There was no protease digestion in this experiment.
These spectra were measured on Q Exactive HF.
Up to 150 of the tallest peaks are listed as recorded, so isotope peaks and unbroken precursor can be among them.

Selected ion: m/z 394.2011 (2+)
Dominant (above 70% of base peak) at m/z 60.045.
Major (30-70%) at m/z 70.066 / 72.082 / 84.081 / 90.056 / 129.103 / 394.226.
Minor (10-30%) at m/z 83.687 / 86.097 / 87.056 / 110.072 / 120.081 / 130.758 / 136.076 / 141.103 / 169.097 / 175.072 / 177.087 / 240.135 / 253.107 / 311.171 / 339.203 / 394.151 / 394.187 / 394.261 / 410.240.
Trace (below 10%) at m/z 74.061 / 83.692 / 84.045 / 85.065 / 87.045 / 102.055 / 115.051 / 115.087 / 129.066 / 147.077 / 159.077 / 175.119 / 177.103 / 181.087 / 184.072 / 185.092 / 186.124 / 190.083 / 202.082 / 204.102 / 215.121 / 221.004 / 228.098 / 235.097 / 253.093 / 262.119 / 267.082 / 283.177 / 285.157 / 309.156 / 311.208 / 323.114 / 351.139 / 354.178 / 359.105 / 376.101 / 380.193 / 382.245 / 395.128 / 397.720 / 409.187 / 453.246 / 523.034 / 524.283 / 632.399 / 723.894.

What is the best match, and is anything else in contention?
APAAVNSSA
Probability correct: 0.99

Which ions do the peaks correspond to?
  90.056 y1
  177.087 y2
  169.097 b2
  240.135 b3
  311.171 b4
  410.240 b5
  524.283 b6
  159.077 y2-H2O
  141.103 a2
  283.177 a4
  382.245 a5
  285.157 internal AVN
  339.203 internal PAAV
  453.246 internal PAAVN
  60.045 imm(S)
  70.066 imm(P)
  72.082 imm(V)
  87.056 imm(N)